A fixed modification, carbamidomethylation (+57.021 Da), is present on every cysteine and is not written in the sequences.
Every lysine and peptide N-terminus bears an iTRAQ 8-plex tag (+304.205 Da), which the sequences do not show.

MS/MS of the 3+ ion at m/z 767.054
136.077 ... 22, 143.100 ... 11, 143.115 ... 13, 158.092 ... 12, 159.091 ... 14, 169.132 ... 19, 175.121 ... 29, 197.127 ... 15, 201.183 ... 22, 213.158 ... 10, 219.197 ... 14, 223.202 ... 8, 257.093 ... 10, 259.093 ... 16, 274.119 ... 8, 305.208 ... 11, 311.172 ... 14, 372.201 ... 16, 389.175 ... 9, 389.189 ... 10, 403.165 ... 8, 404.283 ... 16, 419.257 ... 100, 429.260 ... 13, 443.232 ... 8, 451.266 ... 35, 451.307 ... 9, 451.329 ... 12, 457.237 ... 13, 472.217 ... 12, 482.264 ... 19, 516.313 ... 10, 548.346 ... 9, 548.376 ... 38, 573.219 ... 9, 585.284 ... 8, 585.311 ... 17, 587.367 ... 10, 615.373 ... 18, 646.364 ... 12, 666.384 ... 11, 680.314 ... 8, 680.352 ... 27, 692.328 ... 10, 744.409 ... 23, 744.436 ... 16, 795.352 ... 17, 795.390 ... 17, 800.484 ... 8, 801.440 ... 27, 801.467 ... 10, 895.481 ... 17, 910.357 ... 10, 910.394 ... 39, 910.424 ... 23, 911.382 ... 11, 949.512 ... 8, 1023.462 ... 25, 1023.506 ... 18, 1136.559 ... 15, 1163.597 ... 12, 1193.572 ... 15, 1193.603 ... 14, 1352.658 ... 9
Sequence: NPVEGFSAGLIDDNDLYR [0.99]
Elemental formula: C94[13C]7H155N26[15N]O34
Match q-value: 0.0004
From protein: UBC core domain-containing protein (UBE2G1, A0ABI7XIA6)
Protein positions: 20-37
Peak identities:
b1: 419.257
y7: 910.394
y3: 451.266
y1: 175.121
b5: 801.440
y8: 1023.462
b4: 744.409
Imm-Y: 136.077
b3: 615.373
y6: 795.352
y9: 1136.559
y10: 1193.572
y1-NH3: 158.092
b9: 1163.597
b2: 516.313
y6-H2O 2+: 389.175

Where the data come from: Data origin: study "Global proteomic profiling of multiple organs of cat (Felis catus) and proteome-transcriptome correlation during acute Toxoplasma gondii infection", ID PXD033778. Sample source (organism): Felis catus. Cats were orally infected with Toxoplasma gondii PRU cysts or given PBS, and six organs were harvested on day 7 post-infection. iTRAQ 8-plex proteomics compared infected and control cats in each organ. Sample details: time: 7 days post-infection. Proteins were proteolysed with trypsin. For these measurements the instrument was TripleTOF 5600.